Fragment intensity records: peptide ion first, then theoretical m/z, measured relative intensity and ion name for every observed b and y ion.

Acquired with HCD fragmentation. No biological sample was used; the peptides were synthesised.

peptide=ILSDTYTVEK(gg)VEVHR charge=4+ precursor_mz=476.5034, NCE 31
mz=156.593 rel=30 label=y2²⁺
mz=175.119 rel=470 label=y1
mz=206.127 rel=40 label=y3²⁺
mz=227.175 rel=330 label=b2
mz=312.178 rel=440 label=y2
mz=314.207 rel=30 label=b3
mz=320.182 rel=50 label=y5²⁺
mz=370.540 rel=30 label=y8³⁺
mz=411.246 rel=440 label=y3
mz=429.234 rel=60 label=b4
mz=441.251 rel=310 label=y6²⁺
mz=505.773 rel=580 label=y7²⁺
mz=530.282 rel=210 label=b5
mz=540.289 rel=760 label=y4
mz=555.307 rel=880 label=y8²⁺
mz=605.831 rel=1000 label=y9²⁺
mz=639.357 rel=670 label=y5
mz=687.362 rel=430 label=y10²⁺
mz=693.345 rel=60 label=b6
mz=737.886 rel=290 label=y11²⁺
mz=795.400 rel=200 label=y12²⁺
mz=796.414 rel=80 label=b13²⁺
mz=838.916 rel=240 label=y13²⁺
mz=881.495 rel=260 label=y6
mz=1010.538 rel=370 label=y7
mz=1109.606 rel=90 label=y8
mz=1210.654 rel=50 label=y9

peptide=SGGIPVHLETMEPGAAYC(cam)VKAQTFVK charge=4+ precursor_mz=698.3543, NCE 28
mz=145.061 rel=110 label=b2
mz=147.113 rel=130 label=y1
mz=197.128 rel=30 label=y3²⁺
mz=202.082 rel=230 label=b3
mz=246.181 rel=50 label=y2
mz=315.166 rel=140 label=b4
mz=393.250 rel=30 label=y3
mz=411.248 rel=10 label=y7²⁺
mz=494.297 rel=40 label=y4
mz=496.264 rel=10 label=b10²⁺
mz=513.938 rel=420 label=y14³⁺
mz=540.797 rel=60 label=y9²⁺
mz=561.784 rel=10 label=b11²⁺
mz=622.329 rel=100 label=y10²⁺
mz=634.315 rel=30 label=y17³⁺
mz=648.346 rel=30 label=b7
mz=657.847 rel=100 label=y11²⁺
mz=693.393 rel=150 label=y6
mz=703.343 rel=10 label=b14²⁺
mz=721.877 rel=190 label=y13²⁺
mz=760.710 rel=170 label=y20³⁺
mz=770.403 rel=1000 label=y14²⁺
mz=793.733 rel=30 label=y21³⁺
mz=821.488 rel=90 label=y7
mz=826.084 rel=360 label=y22³⁺
mz=834.924 rel=50 label=y15²⁺
mz=882.785 rel=40 label=y24³⁺
mz=890.473 rel=70 label=b9
mz=900.445 rel=40 label=y16²⁺
mz=901.793 rel=40 label=y25³⁺
mz=950.968 rel=40 label=y17²⁺
mz=991.521 rel=110 label=b10
mz=1015.490 rel=90 label=y18²⁺
mz=1072.032 rel=50 label=y19²⁺
mz=1080.587 rel=90 label=y9
mz=1122.561 rel=60 label=b11
mz=1140.561 rel=30 label=y20²⁺
mz=1243.650 rel=70 label=y10
mz=1251.604 rel=110 label=b12
mz=1314.688 rel=40 label=y11
mz=1539.799 rel=30 label=y14

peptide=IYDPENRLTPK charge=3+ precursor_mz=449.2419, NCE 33
mz=147.113 rel=150 label=y1
mz=244.166 rel=570 label=y2
mz=277.155 rel=30 label=b2
mz=345.213 rel=50 label=y3
mz=364.724 rel=60 label=y6²⁺
mz=392.182 rel=10 label=b3
mz=429.246 rel=10 label=y7²⁺
mz=477.772 rel=1000 label=y8²⁺
mz=535.285 rel=150 label=y9²⁺
mz=614.398 rel=10 label=y5
mz=616.817 rel=110 label=y10²⁺
mz=728.441 rel=120 label=y6
mz=857.484 rel=130 label=y7
mz=888.421 rel=20 label=b7
mz=954.537 rel=360 label=y8
mz=1069.564 rel=30 label=y9

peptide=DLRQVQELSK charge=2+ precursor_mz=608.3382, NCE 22
mz=147.113 rel=116 label=y1
mz=234.145 rel=140 label=y2
mz=347.229 rel=70 label=y3
mz=435.227 rel=47 label=b7²⁺
mz=535.285 rel=47 label=b9²⁺
mz=550.825 rel=1000 label=y9²⁺
mz=869.448 rel=70 label=b7
mz=982.532 rel=93 label=b8
mz=1069.564 rel=70 label=b9

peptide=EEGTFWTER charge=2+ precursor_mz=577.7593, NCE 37
mz=175.119 rel=550 label=y1
mz=259.092 rel=70 label=b2
mz=304.162 rel=170 label=y2
mz=405.209 rel=650 label=y3
mz=591.289 rel=1000 label=y4
mz=738.357 rel=640 label=y5
mz=839.405 rel=100 label=y6
mz=896.426 rel=580 label=y7
mz=1025.469 rel=40 label=y8

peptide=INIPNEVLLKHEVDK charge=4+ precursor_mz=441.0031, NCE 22
mz=147.113 rel=40 label=y1
mz=228.134 rel=490 label=b2
mz=314.158 rel=30 label=y5²⁺
mz=327.862 rel=40 label=y8³⁺
mz=341.218 rel=120 label=b3
mz=360.885 rel=80 label=y9³⁺
mz=378.206 rel=20 label=y6²⁺
mz=434.748 rel=140 label=y7²⁺
mz=438.271 rel=30 label=b4
mz=441.914 rel=30 label=y11³⁺
mz=474.265 rel=1000 label=y12³⁺
mz=490.251 rel=20 label=y4
mz=491.290 rel=620 label=y8²⁺
mz=511.959 rel=460 label=y13³⁺
mz=540.824 rel=250 label=y9²⁺
mz=549.974 rel=40 label=y14³⁺
mz=552.314 rel=50 label=b5
mz=605.346 rel=110 label=y10²⁺
mz=627.310 rel=60 label=y5
mz=662.367 rel=70 label=y11²⁺
mz=681.357 rel=180 label=b6
mz=710.893 rel=850 label=y12²⁺
mz=755.405 rel=40 label=y6
mz=780.425 rel=30 label=b7

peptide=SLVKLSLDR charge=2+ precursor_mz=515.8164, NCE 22
mz=175.119 rel=350 label=y1
mz=201.123 rel=520 label=b2
mz=290.146 rel=40 label=y2
mz=300.192 rel=290 label=b3
mz=366.224 rel=380 label=y6²⁺
mz=403.230 rel=70 label=y3
mz=415.758 rel=1000 label=y7²⁺
mz=428.287 rel=90 label=b4
mz=472.300 rel=90 label=y8²⁺
mz=490.262 rel=490 label=y4
mz=541.371 rel=250 label=b5
mz=603.346 rel=850 label=y5
mz=628.403 rel=50 label=b6
mz=731.441 rel=520 label=y6
mz=741.487 rel=20 label=b7
mz=830.509 rel=250 label=y7
mz=856.514 rel=230 label=b8

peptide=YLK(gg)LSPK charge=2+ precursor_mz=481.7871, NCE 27
mz=147.113 rel=40 label=y1
mz=244.166 rel=270 label=y2
mz=277.155 rel=200 label=b2
mz=331.198 rel=230 label=y3
mz=343.713 rel=50 label=y5²⁺
mz=400.255 rel=130 label=y6²⁺
mz=444.282 rel=290 label=y4
mz=519.293 rel=200 label=b3
mz=632.377 rel=50 label=b4
mz=686.420 rel=1000 label=y5
mz=719.409 rel=90 label=b5
mz=799.504 rel=280 label=y6

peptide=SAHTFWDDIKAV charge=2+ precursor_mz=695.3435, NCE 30
mz=118.086 rel=70 label=y1
mz=159.076 rel=30 label=b2
mz=189.123 rel=200 label=y2
mz=296.135 rel=580 label=b3
mz=317.218 rel=590 label=y3
mz=397.183 rel=420 label=b4
mz=430.302 rel=280 label=y4
mz=480.696 rel=70 label=b8²⁺
mz=544.251 rel=270 label=b5
mz=545.329 rel=50 label=y5
mz=601.285 rel=70 label=b10²⁺
mz=616.309 rel=300 label=y10²⁺
mz=636.804 rel=460 label=b11²⁺
mz=651.828 rel=30 label=y11²⁺
mz=660.356 rel=80 label=y6
mz=730.331 rel=150 label=b6
mz=845.358 rel=130 label=b7
mz=960.385 rel=1000 label=b8
mz=993.504 rel=170 label=y8
mz=1073.469 rel=840 label=b9
mz=1094.552 rel=200 label=y9
mz=1201.564 rel=30 label=b10
mz=1231.611 rel=40 label=y10

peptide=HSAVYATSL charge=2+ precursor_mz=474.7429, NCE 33
mz=110.071 rel=460 label=immonium H
mz=132.102 rel=730 label=y1
mz=219.134 rel=1000 label=y2
mz=225.098 rel=390 label=b2
mz=296.135 rel=360 label=b3
mz=315.156 rel=30 label=b6²⁺
mz=320.182 rel=40 label=y3
mz=395.204 rel=940 label=b4
mz=558.267 rel=910 label=b5
mz=629.304 rel=510 label=b6
mz=730.352 rel=90 label=b7
mz=817.384 rel=50 label=b8